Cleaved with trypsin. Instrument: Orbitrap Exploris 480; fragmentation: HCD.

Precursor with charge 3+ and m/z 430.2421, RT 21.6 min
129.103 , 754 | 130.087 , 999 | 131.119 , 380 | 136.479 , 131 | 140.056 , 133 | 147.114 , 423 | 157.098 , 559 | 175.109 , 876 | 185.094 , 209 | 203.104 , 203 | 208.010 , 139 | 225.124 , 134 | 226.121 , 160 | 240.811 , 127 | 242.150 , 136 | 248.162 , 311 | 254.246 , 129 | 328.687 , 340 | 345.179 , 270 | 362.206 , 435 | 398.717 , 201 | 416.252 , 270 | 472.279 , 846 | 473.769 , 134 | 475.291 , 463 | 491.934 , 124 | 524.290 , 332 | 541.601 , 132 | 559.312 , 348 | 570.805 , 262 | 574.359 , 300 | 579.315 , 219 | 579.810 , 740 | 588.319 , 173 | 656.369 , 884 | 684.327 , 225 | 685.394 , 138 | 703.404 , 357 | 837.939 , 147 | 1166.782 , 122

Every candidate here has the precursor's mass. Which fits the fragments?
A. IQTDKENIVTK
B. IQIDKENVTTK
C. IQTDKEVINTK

Option: C; peptide: IQTDKEVINTK. How many b and y ions match? 9 for A, 6 for B and 11 for C.

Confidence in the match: firm
Peak identities:
- y1-18, 129.10
- y1-17, 130.09
- y1, 147.11
- b2-17, 225.12
- b2, 242.15
- y2, 248.16
- y3-17, 345.18
- y3, 362.21
- b7-18^2+, 398.72
- y7^2+, 416.25
- y8^2+, 473.77
- y4, 475.29
- y9^2+, 524.29
- y5, 574.36
- y10-18^2+, 579.32
- y10-17^2+, 579.81
- y10^2+, 588.32
- y6-18, 685.39
- y6, 703.40